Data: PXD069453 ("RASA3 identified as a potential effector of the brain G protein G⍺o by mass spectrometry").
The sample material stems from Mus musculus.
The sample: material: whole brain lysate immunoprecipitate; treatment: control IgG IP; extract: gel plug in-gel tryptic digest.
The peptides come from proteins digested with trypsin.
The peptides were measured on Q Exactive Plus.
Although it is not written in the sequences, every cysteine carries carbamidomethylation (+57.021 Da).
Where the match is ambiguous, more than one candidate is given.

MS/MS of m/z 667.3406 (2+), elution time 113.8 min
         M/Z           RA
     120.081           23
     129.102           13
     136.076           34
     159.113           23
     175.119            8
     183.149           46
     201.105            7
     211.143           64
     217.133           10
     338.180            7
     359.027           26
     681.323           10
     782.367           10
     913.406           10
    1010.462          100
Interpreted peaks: 175.12 y1+ +R, 338.18 y2+ +Y, 681.32 y5+ +VDE, 782.37 y6+ +T, 913.41 y7+ +M, 1010.46 y8+ +P, 211.14 b2+ +IP, 183.15 a2+, 136.08 Imm-Y
Peptide matches:
1) IPLPMTVDEYR, highly likely
Chemical formula: C60H96N14O18S | Intensity explained: 74% | Bonds covered: 7 of 10 | Taxon: Mus musculus | Observed mass: 1332.667 Da | Residues the ladder does not order: I1-P2, V7-E9